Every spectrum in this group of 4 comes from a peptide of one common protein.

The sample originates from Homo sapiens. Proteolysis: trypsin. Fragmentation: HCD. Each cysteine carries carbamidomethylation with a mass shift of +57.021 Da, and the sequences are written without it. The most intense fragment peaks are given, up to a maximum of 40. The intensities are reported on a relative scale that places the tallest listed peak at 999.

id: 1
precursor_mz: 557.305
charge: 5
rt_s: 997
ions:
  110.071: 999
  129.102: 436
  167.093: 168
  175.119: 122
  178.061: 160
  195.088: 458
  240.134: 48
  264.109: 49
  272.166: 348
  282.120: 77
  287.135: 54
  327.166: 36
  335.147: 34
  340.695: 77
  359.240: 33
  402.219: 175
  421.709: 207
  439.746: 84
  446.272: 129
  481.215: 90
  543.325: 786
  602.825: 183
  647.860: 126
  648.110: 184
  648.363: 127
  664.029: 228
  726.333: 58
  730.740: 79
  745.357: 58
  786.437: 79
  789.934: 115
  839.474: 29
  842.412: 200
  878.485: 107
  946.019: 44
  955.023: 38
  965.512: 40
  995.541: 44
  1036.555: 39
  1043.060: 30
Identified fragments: 110.071 imm(H), 167.093 a2, 175.119 y1, 195.088 b2, 240.134 internal PAA, 264.109 b3-18, 272.166 y5(2+), 282.120 b3, 287.135 internal SAQ, 327.166 internal PAAS, 335.147 b4-18, 340.695 y6(2+), 359.240 y3, 402.219 y12(3+), 439.746 y8(2+), 446.272 y4, 481.215 b5, 543.325 y5, 602.825 y12(2+), 664.029 y19(3+), 789.934 b15(2+), 878.485 y8, 965.512 y9, 995.541 y19(2+), 1036.555 y10, 1043.060 b21-18(2+)
Proposed peptide: GHSAQIAKPIRPGQHPAASPTHPSAIR
Estimated probability: 99%

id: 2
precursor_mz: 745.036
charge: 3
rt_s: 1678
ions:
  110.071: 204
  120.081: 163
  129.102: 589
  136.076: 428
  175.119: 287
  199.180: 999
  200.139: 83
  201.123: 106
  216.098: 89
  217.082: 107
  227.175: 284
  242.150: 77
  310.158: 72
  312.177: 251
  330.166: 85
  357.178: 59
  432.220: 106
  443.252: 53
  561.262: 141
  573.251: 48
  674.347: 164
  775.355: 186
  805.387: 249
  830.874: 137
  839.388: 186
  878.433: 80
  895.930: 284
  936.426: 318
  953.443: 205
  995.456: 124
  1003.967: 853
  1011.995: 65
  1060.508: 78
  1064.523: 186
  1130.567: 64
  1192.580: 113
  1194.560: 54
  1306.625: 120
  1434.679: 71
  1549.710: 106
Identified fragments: 175.119 y1, 199.180 a2, 217.082 internal TD, 227.175 b2, 242.150 internal LQ, 330.166 internal ITD, 357.178 internal DLQ, 432.220 y3, 443.252 b4, 561.262 y4, 674.347 y5, 775.355 y12(2+), 805.387 y6, 830.874 y13-17(2+), 839.388 y13(2+), 895.930 y14(2+), 936.426 y7, 953.443 y15(2+), 995.456 y16-17(2+), 1003.967 y16(2+), 1060.508 y17(2+), 1064.523 y8, 1192.580 y9, 1306.625 y10, 1434.679 y11, 1549.710 y12
Proposed peptide: LITDLQDQNQKMMLEQER
Estimated probability: 99%

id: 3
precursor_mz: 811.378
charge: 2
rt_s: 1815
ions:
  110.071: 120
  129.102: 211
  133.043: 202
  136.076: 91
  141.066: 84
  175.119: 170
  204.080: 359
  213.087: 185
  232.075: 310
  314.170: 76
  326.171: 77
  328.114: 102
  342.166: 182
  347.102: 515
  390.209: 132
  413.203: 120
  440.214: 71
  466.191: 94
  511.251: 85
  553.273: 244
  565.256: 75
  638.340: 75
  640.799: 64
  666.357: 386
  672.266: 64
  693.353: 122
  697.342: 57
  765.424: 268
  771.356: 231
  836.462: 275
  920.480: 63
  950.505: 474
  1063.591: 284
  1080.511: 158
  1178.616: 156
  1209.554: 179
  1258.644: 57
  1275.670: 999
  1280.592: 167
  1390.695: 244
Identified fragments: 133.043 imm(C(cam)), 175.119 y1, 314.170 a3, 342.166 b3, 413.203 b4, 466.191 y3, 565.256 y4, 640.799 y10(2+), 693.353 y5, 697.342 y11(2+), 920.480 y7, 1080.511 y8, 1209.554 y9, 1280.592 y10
Proposed peptide: (ac)-ADLAECNIKVMCR
Estimated probability: 99%
Likely also present: CADPDLNAVLYTNR/2 at m/z 811.39, with 232.075 b2, 347.102 b3, 390.209 y3, 553.273 y4, 666.357 y5, 672.266 b6, 765.424 y6, 836.462 y7, 950.505 y8, 1063.591 y9, 1178.616 y10, 1275.670 y11, 1390.695 y12

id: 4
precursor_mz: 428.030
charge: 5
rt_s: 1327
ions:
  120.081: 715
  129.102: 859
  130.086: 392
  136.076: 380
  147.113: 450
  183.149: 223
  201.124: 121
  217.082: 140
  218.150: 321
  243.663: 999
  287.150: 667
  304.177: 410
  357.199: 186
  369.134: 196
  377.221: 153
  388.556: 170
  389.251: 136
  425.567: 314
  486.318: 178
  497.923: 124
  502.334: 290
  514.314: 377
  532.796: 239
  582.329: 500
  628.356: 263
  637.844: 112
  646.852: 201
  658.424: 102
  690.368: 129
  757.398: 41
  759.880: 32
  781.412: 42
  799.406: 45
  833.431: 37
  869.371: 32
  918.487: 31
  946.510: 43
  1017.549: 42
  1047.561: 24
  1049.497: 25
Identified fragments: 120.081 imm(F), 129.102 y1-18, 130.086 y1-17, 136.076 imm(Y), 147.113 y1, 201.124 y2-17, 217.082 internal ES, 218.150 y2, 287.150 b2-17, 304.177 b2, 388.556 y10(3+), 486.318 a4, 514.314 b4, 532.796 y9(2+), 582.329 y10(2+), 628.356 b5, 637.844 y11-18(2+), 646.852 y11(2+), 690.368 y12(2+), 757.398 b6, 1047.561 y9-17
Proposed peptide: FRPLNESEVNRGDKYIAK
Estimated probability: 99%

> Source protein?
Kinesin-1 heavy chain (KIF5B, P33176).

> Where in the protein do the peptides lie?
ADLAECNIKVMCR (2-14), FRPLNESEVNRGDKYIAK (15-32), LITDLQDQNQKMMLEQER (729-746), GHSAQIAKPIRPGQHPAASPTHPSAIR (915-941).

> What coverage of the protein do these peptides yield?
covered=76; length=963 residues; coverage=8%